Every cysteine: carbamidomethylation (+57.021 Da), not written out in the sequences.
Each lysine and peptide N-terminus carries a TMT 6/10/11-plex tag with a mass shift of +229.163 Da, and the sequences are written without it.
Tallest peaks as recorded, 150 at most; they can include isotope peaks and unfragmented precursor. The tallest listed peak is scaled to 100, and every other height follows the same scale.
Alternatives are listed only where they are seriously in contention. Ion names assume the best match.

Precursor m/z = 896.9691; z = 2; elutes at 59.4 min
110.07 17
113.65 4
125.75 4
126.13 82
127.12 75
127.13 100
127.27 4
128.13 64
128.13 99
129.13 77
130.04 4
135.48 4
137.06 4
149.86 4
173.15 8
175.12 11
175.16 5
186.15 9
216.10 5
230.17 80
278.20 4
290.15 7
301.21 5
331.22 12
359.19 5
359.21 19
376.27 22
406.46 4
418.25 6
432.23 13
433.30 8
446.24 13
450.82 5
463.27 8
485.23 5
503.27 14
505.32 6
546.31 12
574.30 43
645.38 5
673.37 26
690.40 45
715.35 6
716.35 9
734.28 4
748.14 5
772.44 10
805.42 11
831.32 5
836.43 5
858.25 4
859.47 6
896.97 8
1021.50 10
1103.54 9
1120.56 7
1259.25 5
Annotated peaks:
126.13: reporter ion
127.12: reporter ion
127.13: reporter ion
128.13: reporter ion
128.13: reporter ion
129.13: reporter ion
216.10: internal SQ
230.17: tag ion
331.22: a1
359.21: b1
376.27: y1
418.25: a2
446.24: b2
505.32: y2
546.31: a3
574.30: b3
645.38: a4
673.37: b4
690.40: y4
772.44: b5
805.42: y5
859.47: b6
896.97: parent++
1021.50: y7
1103.54: b8
1120.56: y8
What it could be:
1. ESQVVSEN[+0.9840]GQEK (very high, 99%)
Formula: C69[13C]8H127N17[15N]2O29
Monoisotopic mass: 1791.9256 Da
Cleavages seen: 10 of 11
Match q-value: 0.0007
Neutral mass: 1791.924 Da

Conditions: The sample was prepared from Homo sapiens. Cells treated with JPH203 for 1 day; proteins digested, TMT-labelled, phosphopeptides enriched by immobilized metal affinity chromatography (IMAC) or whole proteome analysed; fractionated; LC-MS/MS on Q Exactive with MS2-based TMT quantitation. The sample: strain: KKU-055; material: biliary tract cancer cells; extract: whole proteome. The enzyme used for digestion was trypsin. Instrument = Q Exactive.